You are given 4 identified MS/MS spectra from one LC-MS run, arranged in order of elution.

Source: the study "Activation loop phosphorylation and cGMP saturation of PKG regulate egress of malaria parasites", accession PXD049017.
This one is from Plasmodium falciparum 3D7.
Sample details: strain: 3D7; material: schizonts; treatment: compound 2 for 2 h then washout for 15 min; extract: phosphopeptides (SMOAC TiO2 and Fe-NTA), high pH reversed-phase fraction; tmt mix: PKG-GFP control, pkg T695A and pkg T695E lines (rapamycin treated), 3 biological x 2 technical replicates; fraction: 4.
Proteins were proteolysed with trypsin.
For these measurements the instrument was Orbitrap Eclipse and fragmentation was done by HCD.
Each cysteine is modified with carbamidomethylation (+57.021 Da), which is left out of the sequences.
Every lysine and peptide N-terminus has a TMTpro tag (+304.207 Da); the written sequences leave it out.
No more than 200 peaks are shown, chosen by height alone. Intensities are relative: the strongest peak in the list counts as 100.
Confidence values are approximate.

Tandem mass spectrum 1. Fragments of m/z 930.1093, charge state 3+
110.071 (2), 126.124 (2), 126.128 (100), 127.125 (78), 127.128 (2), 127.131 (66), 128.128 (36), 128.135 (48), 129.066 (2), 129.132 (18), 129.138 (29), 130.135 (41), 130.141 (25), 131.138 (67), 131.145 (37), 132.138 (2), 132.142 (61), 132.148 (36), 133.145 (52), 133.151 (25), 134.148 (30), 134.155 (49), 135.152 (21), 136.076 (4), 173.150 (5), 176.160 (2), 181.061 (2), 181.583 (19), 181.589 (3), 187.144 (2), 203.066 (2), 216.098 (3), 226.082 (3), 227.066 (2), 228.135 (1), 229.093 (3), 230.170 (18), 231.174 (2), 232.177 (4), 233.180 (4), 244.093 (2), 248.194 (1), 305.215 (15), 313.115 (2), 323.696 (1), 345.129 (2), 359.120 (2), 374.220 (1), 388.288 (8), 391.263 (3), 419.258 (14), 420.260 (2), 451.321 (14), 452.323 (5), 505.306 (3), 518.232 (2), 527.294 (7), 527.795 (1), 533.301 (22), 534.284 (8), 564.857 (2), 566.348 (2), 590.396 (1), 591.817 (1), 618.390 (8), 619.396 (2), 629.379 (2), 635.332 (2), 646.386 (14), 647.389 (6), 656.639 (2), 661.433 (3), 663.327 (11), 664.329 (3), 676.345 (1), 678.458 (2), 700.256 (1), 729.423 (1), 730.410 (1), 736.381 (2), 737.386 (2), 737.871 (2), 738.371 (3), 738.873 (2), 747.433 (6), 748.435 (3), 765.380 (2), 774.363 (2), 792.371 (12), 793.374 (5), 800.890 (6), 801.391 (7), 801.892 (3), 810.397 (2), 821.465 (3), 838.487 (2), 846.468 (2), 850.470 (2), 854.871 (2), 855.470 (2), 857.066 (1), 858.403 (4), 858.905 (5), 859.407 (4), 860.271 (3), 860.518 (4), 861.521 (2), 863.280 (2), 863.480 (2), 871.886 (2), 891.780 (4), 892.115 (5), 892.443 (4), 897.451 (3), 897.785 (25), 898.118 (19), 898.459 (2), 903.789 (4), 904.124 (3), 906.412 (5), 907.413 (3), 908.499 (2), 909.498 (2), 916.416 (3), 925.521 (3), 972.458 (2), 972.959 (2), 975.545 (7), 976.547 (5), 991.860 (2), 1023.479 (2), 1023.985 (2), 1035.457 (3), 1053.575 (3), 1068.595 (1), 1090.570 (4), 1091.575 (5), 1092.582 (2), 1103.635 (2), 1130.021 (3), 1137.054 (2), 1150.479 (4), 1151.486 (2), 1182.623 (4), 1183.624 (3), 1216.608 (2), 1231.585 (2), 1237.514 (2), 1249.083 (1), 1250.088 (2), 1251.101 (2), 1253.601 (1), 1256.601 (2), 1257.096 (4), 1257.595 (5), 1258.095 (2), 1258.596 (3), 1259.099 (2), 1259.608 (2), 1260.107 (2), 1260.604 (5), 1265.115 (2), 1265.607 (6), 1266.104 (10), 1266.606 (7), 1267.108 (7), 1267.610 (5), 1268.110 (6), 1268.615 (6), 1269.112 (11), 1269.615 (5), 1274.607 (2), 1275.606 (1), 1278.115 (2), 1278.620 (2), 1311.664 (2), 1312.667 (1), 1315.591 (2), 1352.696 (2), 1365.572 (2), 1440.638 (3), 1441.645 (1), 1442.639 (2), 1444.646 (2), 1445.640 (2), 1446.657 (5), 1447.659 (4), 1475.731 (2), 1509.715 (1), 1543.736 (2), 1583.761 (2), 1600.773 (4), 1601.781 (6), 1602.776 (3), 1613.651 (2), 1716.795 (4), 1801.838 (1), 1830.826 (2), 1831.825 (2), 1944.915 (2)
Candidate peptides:
- NNITLDDGS(ph)YEEQSCARK, probability 0.99
Chemical formula: C100[13C]14H185N28[15N]4O44PS
Protein: Vacuolar protein sorting-associated protein 9, putative (PF3D7_0815800, Q8IAZ5)
Organism: Plasmodium falciparum
Neutral mass: 2787.306 Da
Matched peaks: tag reporter = 126.124 | tag reporter = 126.128 | tag reporter = 127.125 | tag reporter = 127.128 | tag reporter = 127.131 | tag reporter = 128.128 | tag reporter = 128.135 | tag reporter = 129.132 | tag reporter = 129.138 | tag reporter = 130.135 | tag reporter = 130.141 | tag reporter = 131.138 | tag reporter = 131.145 | tag reporter = 132.138 | tag reporter = 132.142 | tag reporter = 132.148 | tag reporter = 133.145 | tag reporter = 133.151 | tag reporter = 134.148 | tag reporter = 134.155 | tag reporter = 135.152 | Y immonium = 136.076 | tag ion = 305.215 | a1 = 391.263 | b1 = 419.258 | b1 M+1 = 420.260 | y1 = 451.321 | y1 M+1 = 452.323 | a2 = 505.306 | y6^2+ = 527.294 | y6^2+ M+1 = 527.795 | b2 = 533.301 | y2-NH3 = 590.396 | y7^2+ = 591.817 | a3 = 618.390 | a3 M+1 = 619.396 | b3 = 646.386 | b3 M+1 = 647.389 | y3-NH3 = 661.433 | y3 = 678.458 | b4-H2O = 729.423 | b4-NH3 = 730.410 | y9^2+ = 737.871 | y9^2+ M+1 = 738.371 | y9^2+ M+2 = 738.873 | b4 = 747.433 | b4 M+1 = 748.435 | y11-H3PO4^2+ = 800.890 | y11-H3PO4^2+ M+1 = 801.391 | y11-H3PO4^2+ M+2 = 801.892 | y4-NH3 = 821.465 | y4 = 838.487 | y12-H3PO4^2+ = 858.403 | y12-H3PO4^2+ M+1 = 858.905 | y12-H3PO4^2+ M+2 = 859.407 | b5 = 860.518 | b5 M+1 = 861.521 | p-H3PO4^3+ = 897.451 | y5-NH3 = 908.499 | y5-NH3 M+1 = 909.498 | y5 = 925.521 | y14-H3PO4^2+ = 972.458 | y14-H3PO4^2+ M+1 = 972.959 | b6 = 975.545 | b6 M+1 = 976.547 | y6 = 1053.575 | b7 = 1090.570 | y7 = 1182.623 | y7 M+1 = 1183.624 | b9-H3PO4 = 1216.608 | y8 = 1311.664 | y8 M+1 = 1312.667 | y11-H3PO4 = 1600.773 | y11-H3PO4 M+1 = 1601.781 | y11-H3PO4 M+2 = 1602.776 | y13-H3PO4 = 1830.826 | y13-H3PO4 M+1 = 1831.825

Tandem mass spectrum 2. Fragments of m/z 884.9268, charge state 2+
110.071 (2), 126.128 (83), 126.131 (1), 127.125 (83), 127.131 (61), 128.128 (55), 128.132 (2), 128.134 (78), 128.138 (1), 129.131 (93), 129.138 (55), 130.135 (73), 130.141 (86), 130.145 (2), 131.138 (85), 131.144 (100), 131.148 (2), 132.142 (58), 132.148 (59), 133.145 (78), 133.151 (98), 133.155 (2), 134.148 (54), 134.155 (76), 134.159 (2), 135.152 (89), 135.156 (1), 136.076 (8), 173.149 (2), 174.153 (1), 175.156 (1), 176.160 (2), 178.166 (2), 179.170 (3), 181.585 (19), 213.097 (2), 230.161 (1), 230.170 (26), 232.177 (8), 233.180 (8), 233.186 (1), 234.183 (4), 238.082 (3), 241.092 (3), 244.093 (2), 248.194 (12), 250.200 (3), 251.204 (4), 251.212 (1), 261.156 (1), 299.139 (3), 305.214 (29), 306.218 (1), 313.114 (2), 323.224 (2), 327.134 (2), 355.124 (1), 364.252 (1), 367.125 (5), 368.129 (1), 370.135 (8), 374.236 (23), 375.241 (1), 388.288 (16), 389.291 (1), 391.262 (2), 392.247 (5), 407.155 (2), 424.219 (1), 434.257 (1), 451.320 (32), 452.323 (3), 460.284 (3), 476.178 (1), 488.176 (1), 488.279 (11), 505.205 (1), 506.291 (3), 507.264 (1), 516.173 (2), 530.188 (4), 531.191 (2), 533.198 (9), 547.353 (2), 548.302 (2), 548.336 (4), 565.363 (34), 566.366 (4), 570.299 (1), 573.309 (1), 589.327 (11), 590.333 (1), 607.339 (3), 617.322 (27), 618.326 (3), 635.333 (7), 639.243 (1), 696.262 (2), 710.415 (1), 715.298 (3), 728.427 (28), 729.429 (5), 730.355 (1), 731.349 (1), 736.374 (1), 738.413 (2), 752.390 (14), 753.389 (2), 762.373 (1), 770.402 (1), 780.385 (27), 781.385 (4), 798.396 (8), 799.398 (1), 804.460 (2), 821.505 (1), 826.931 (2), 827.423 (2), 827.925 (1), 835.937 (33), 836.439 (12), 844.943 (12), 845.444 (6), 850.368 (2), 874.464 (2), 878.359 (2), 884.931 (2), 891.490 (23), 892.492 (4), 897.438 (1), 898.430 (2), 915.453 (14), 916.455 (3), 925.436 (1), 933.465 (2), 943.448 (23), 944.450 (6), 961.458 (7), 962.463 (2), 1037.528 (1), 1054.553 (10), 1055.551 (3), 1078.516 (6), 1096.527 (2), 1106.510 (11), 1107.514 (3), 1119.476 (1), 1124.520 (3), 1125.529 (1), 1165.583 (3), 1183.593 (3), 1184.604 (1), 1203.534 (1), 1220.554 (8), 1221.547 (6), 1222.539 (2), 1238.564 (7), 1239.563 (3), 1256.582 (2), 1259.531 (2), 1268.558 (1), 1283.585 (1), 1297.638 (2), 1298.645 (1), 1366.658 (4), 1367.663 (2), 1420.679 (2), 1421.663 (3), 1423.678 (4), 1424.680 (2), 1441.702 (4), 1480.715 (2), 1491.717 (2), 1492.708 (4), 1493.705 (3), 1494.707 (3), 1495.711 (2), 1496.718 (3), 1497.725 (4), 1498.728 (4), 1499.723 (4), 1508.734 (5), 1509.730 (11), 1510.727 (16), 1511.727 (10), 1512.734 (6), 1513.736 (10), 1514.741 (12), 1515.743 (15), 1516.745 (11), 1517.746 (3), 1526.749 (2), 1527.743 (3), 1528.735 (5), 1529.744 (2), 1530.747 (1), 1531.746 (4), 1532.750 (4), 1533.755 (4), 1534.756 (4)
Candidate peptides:
- S(ph)NEYYYNK, probability 0.99
Chemical formula: C65[13C]14H116N13[15N]4O26P
Protein: Bromodomain protein, putative (PF3D7_1234100, Q8I581)
Organism: Plasmodium falciparum
Neutral mass: 1767.839 Da
Matched peaks: tag reporter = 126.128 | tag reporter = 126.131 | tag reporter = 127.125 | tag reporter = 127.131 | tag reporter = 128.128 | tag reporter = 128.132 | tag reporter = 128.134 | tag reporter = 128.138 | tag reporter = 129.131 | tag reporter = 129.138 | tag reporter = 130.135 | tag reporter = 130.141 | tag reporter = 130.145 | tag reporter = 131.138 | tag reporter = 131.144 | tag reporter = 131.148 | tag reporter = 132.142 | tag reporter = 132.148 | tag reporter = 133.145 | tag reporter = 133.151 | tag reporter = 133.155 | tag reporter = 134.148 | tag reporter = 134.155 | tag reporter = 134.159 | tag reporter = 135.152 | tag reporter = 135.156 | Y immonium = 136.076 | tag ion = 305.214 | tag ion M+1 = 306.218 | NEY internal = 407.155 | y1 = 451.320 | y1 M+1 = 452.323 | b2-H3PO4 = 488.279 | y2-H2O = 547.353 | y2-NH3 = 548.336 | y2 = 565.363 | y2 M+1 = 566.366 | b3-H3PO4 = 617.322 | b3-H3PO4 M+1 = 618.326 | y3-H2O = 710.415 | b3 = 715.298 | y3 = 728.427 | y3 M+1 = 729.429 | b4-H3PO4 = 780.385 | b4-H3PO4 M+1 = 781.385 | p-H3PO4^2+ = 835.937 | p-H3PO4^2+ M+1 = 836.439 | a4 = 850.368 | y4-NH3 = 874.464 | b4 = 878.359 | p^2+ = 884.931 | y4 = 891.490 | y4 M+1 = 892.492 | b5-H3PO4 = 943.448 | b5-H3PO4 M+1 = 944.450 | y5-NH3 = 1037.528 | y5 = 1054.553 | y5 M+1 = 1055.551 | b6-H3PO4 = 1106.510 | b6-H3PO4 M+1 = 1107.514 | y6-H2O = 1165.583 | y6 = 1183.593 | y6 M+1 = 1184.604 | b7-H3PO4 = 1220.554 | b7-H3PO4 M+1 = 1221.547 | y7 = 1297.638 | y7 M+1 = 1298.645

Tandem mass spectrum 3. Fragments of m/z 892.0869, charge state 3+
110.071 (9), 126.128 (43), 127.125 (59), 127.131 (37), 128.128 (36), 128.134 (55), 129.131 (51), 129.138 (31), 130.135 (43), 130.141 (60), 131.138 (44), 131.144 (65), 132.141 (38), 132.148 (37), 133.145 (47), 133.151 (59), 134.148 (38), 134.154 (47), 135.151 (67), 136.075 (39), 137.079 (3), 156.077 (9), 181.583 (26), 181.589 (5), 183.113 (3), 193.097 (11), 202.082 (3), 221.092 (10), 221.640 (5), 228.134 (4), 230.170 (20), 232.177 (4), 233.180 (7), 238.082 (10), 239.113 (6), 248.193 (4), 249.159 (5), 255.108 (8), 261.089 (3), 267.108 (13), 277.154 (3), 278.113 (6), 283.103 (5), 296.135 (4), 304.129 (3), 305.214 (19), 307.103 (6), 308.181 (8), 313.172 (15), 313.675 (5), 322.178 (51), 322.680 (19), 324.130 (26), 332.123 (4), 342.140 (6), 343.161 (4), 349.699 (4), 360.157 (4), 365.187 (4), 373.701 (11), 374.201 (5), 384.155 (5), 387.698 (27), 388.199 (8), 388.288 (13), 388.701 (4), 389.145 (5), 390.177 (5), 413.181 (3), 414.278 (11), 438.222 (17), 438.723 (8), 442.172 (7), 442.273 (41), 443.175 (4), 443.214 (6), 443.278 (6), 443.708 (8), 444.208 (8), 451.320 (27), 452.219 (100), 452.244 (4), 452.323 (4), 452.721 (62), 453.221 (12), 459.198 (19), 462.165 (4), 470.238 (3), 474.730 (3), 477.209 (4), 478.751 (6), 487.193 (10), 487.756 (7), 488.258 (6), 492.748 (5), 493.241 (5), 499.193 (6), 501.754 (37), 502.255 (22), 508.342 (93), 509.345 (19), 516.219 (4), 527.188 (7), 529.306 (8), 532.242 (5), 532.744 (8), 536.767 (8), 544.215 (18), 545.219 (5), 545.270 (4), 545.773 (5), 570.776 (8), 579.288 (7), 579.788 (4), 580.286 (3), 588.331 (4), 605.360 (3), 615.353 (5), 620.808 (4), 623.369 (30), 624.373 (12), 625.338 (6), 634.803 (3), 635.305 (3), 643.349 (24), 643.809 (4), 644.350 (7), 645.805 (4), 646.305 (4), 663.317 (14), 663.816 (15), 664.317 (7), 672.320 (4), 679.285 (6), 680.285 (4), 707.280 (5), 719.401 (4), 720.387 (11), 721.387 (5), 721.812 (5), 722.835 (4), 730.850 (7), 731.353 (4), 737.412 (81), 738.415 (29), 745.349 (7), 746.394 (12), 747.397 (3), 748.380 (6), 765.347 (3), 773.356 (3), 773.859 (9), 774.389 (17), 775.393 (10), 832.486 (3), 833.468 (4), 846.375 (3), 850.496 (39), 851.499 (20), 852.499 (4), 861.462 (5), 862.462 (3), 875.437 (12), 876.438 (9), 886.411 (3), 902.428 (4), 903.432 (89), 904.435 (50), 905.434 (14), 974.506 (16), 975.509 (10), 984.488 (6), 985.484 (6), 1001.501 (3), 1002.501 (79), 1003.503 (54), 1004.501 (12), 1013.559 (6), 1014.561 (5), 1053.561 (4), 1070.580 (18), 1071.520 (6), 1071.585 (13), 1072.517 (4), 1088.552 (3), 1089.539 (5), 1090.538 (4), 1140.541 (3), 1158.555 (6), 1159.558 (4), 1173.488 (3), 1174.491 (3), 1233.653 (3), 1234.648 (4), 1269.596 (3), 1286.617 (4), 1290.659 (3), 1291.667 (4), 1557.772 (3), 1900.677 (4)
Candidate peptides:
- HSNMEVSS(ph)QGYGYINDGK, probability 0.90
- HSNMEVS(ph)SQGYGYINDGK, probability 0.05
Same sequence; the site is what is uncertain.
Chemical formula: C99[13C]14H175N26[15N]4O40PS
Protein: Inner membrane complex protein 1f, putative (PF3D7_1351700, A0A5K1K988)
Organism: Plasmodium falciparum
Neutral mass: 2673.239 Da
Matched peaks for the leading candidate: H immonium = 110.071 | tag reporter = 126.128 | tag reporter = 127.125 | tag reporter = 127.131 | tag reporter = 128.128 | tag reporter = 128.134 | tag reporter = 129.131 | tag reporter = 129.138 | tag reporter = 130.135 | tag reporter = 130.141 | tag reporter = 131.138 | tag reporter = 131.144 | tag reporter = 132.141 | tag reporter = 132.148 | tag reporter = 133.145 | tag reporter = 133.151 | tag reporter = 134.148 | tag reporter = 134.154 | tag reporter = 135.151 | Y immonium = 136.075 | Y immonium M+1 = 137.079 | GY-CO internal = 193.097 | SN internal = 202.082 | GY internal = 221.092 | b1^2+ = 221.640 | IN internal = 228.134 | YI-CO internal = 249.159 | ME internal = 261.089 | YI internal = 277.154 | GYG internal = 278.113 | tag ion = 305.214 | b3-H2O^2+ = 313.172 | b3-H2O^2+ M+1 = 313.675 | b3^2+ = 322.178 | b3^2+ M+1 = 322.680 | IND internal = 343.161 | MEV internal = 360.157 | YGY internal = 384.155 | b4^2+ = 387.698 | b4^2+ M+1 = 388.199 | b4^2+ M+2 = 388.701 | a1 = 414.278 | b1 = 442.273 | b5-H2O^2+ = 443.214 | b1 M+1 = 443.278 | b5-NH3^2+ = 443.708 | b5-NH3^2+ M+1 = 444.208 | y1 = 451.320 | b5^2+ = 452.219 | y1 M+1 = 452.323 | b5^2+ M+1 = 452.721 | b5^2+ M+2 = 453.221 | SNME internal = 462.165 | b6-H2O^2+ = 492.748 | b6-NH3^2+ = 493.241 | b6^2+ = 501.754 | b6^2+ M+1 = 502.255 | y2 = 508.342 | y2 M+1 = 509.345 | b2 = 529.306 | b7^2+ = 545.270 | b7^2+ M+1 = 545.773 | y3-H2O = 605.360 | a3 = 615.353 | y3 = 623.369 | y3 M+1 = 624.373 | b3-H2O = 625.338 | b3 = 643.349 | b9-H3PO4^2+ = 643.809 | b3 M+1 = 644.350 | b10-H3PO4^2+ = 672.320 | y4-H2O = 719.401 | y4-NH3 = 720.387 | y4-NH3 M+1 = 721.387 | y4 = 737.412 | y4 M+1 = 738.415 | a4 = 746.394 | a4 M+1 = 747.397 | b4 = 774.389 | b4 M+1 = 775.393 | y5-H2O = 832.486 | y5-NH3 = 833.468 | y5 = 850.496 | y5 M+1 = 851.499 | y5 M+2 = 852.499 | a5 = 875.437 | a5 M+1 = 876.438 | y13^2+ = 886.411 | b5 = 903.432 | b5 M+1 = 904.435 | b5 M+2 = 905.434 | a6 = 974.506 | a6 M+1 = 975.509 | b6-H2O = 984.488 | b6-H2O M+1 = 985.484 | b6 = 1002.501 | b6 M+1 = 1003.503 | b6 M+2 = 1004.501 | y6 = 1013.559 | y6 M+1 = 1014.561 | y7-NH3 = 1053.561 | y7 = 1070.580 | b7-H2O = 1071.520 | y7 M+1 = 1071.585 | b7-H2O M+1 = 1072.517 | b7 = 1089.539 | b7 M+1 = 1090.538 | b8-H3PO4 = 1158.555 | b8-H3PO4 M+1 = 1159.558 | y8 = 1233.653 | y8 M+1 = 1234.648 | b9-H3PO4 = 1286.617 | y9 = 1290.659 | y9 M+1 = 1291.667

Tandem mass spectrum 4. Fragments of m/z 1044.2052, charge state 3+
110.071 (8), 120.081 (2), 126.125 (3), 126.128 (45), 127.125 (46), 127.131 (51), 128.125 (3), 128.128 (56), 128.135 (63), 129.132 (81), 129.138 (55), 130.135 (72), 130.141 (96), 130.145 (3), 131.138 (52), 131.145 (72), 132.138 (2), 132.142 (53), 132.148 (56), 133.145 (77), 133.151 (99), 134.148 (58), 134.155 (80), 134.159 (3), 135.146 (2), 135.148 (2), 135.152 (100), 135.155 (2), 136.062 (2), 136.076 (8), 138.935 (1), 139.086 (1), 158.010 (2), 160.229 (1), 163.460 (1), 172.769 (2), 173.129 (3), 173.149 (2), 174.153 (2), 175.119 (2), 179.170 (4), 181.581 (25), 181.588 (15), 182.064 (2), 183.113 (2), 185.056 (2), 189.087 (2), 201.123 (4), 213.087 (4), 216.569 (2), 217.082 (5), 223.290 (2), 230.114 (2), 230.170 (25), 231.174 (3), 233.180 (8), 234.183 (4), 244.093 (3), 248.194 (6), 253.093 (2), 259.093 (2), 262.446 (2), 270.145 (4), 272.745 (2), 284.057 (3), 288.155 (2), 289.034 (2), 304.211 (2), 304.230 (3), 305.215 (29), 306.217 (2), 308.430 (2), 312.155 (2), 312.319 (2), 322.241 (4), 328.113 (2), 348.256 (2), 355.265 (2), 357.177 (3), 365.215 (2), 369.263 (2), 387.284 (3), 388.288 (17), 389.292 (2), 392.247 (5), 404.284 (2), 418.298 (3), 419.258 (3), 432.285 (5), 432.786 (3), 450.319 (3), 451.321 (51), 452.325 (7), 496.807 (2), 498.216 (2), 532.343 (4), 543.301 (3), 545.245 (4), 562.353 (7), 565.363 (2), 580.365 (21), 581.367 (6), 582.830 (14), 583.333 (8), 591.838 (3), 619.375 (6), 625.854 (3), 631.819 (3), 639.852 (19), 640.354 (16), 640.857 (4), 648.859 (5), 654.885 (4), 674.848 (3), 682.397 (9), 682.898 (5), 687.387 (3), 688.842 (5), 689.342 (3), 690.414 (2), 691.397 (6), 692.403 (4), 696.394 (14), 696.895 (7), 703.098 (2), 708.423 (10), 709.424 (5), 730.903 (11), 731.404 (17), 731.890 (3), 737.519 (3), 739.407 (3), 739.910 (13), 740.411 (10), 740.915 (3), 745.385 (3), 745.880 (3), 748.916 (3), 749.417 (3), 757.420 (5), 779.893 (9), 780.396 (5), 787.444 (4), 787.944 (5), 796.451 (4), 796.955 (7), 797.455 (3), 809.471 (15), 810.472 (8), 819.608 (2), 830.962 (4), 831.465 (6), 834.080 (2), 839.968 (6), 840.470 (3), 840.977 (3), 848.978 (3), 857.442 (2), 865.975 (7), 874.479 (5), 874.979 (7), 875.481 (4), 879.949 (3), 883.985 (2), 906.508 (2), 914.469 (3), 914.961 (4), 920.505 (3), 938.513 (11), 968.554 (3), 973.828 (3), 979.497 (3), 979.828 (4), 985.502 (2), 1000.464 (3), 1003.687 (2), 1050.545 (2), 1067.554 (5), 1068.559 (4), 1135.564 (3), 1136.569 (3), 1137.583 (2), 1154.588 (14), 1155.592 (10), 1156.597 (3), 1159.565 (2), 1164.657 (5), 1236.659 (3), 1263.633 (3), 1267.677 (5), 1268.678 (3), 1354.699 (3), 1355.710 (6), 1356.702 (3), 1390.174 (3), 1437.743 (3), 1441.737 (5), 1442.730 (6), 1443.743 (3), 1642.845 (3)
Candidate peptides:
- KGS(ph)EGDNISLSSLSEETQEK, probability 0.99
Chemical formula: C110[13C]21H220N27[15N]6O51P
Protein: Interspersed repeat antigen (PF3D7_0501400, Q8I486)
Organism: Plasmodium falciparum
Neutral mass: 3129.594 Da
Matched peaks: tag reporter = 126.125 | tag reporter = 126.128 | tag reporter = 127.125 | tag reporter = 127.131 | tag reporter = 128.125 | tag reporter = 128.128 | tag reporter = 128.135 | tag reporter = 129.132 | tag reporter = 129.138 | tag reporter = 130.135 | tag reporter = 130.141 | tag reporter = 130.145 | tag reporter = 131.138 | tag reporter = 131.145 | tag reporter = 132.138 | tag reporter = 132.142 | tag reporter = 132.148 | tag reporter = 133.145 | tag reporter = 133.151 | tag reporter = 134.148 | tag reporter = 134.155 | tag reporter = 134.159 | tag reporter = 135.146 | tag reporter = 135.148 | tag reporter = 135.152 | tag reporter = 135.155 | IS-CO internal = 173.129 | IS-H2O internal = 183.113 | SE-CO internal = 189.087 | IS internal = 201.123 | SE internal = 217.082 | TQ internal = 230.114 | EE internal = 259.093 | SLS-H2O internal = 270.145 | SLS internal = 288.155 | tag ion = 305.215 | tag ion M+1 = 306.217 | b1^2+ = 369.263 | b3-H3PO4^2+ = 432.285 | b3-H3PO4^2+ M+1 = 432.786 | y1 = 451.321 | y1 M+1 = 452.325 | b4-H3PO4^2+ = 496.807 | y2-H2O = 562.353 | y2 = 580.365 | y2 M+1 = 581.367 | b6-H3PO4^2+ = 582.830 | b6-H3PO4^2+ M+1 = 583.333 | b6^2+ = 631.819 | b7-H3PO4^2+ = 639.852 | b7-H3PO4^2+ M+1 = 640.354 | b7-H3PO4^2+ M+2 = 640.857 | b7^2+ = 688.842 | b7^2+ M+1 = 689.342 | y3-H2O = 690.414 | y3-NH3 = 691.397 | y3-NH3 M+1 = 692.403 | b8-H3PO4^2+ = 696.394 | b8-H3PO4^2+ M+1 = 696.895 | y3 = 708.423 | y3 M+1 = 709.424 | b1 = 737.519 | b9-H3PO4^2+ = 739.910 | b9-H3PO4^2+ M+1 = 740.411 | b9-H3PO4^2+ M+2 = 740.915 | b8^2+ = 745.385 | b8^2+ M+1 = 745.880 | b9-H2O^2+ = 779.893 | b9-H2O^2+ M+1 = 780.396 | b10-H3PO4^2+ = 796.451 | y4 = 809.471 | y4 M+1 = 810.472 | b11-H3PO4^2+ = 839.968 | b11-H3PO4^2+ M+1 = 840.470 | b11-H3PO4^2+ M+2 = 840.977 | b11-H2O^2+ = 879.949 | y5-H2O = 920.505 | y5 = 938.513 | y6 = 1067.554 | y6 M+1 = 1068.559 | y7-H2O = 1136.569 | y7-H2O M+1 = 1137.583 | y7 = 1154.588 | y7 M+1 = 1155.592 | y7 M+2 = 1156.597 | b6-H3PO4 = 1164.657 | y8 = 1267.677 | y8 M+1 = 1268.678 | y9 = 1354.699 | y10 = 1441.737 | y10 M+1 = 1442.730 | y10 M+2 = 1443.743